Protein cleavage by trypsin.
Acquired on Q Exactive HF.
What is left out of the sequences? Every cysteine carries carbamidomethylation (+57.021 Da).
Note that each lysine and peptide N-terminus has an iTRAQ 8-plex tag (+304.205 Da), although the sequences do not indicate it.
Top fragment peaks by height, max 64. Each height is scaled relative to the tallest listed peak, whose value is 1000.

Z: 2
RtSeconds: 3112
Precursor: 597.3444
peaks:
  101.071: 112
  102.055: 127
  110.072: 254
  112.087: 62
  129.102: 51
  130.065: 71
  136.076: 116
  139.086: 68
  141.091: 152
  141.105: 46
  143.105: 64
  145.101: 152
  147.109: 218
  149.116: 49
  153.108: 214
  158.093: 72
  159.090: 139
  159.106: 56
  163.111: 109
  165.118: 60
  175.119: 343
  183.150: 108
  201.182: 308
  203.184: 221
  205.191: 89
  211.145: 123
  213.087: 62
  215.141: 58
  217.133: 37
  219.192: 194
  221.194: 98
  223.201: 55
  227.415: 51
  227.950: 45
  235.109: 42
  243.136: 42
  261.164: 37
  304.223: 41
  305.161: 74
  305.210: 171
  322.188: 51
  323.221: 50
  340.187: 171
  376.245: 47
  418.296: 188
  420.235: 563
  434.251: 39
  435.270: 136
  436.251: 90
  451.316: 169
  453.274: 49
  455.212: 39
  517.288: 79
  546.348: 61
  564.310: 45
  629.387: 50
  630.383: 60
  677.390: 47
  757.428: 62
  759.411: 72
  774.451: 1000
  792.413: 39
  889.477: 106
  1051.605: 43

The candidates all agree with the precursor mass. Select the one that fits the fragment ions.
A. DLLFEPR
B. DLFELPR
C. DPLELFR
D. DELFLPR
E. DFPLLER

It's C: DPLELFR.

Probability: 99%
Labelled peaks: 102.055 imm E, 112.087 imm R-NH3, 158.093 y1-NH3, 175.119 y1, 305.161 y2-NH3, 305.210 intact tag, 322.188 y2, 340.187 PLE internal, 420.235 b1, 435.270 y3, 517.288 b2, 564.310 y4, 630.383 b3, 677.390 y5, 757.428 y6-NH3, 759.411 b4, 774.451 y6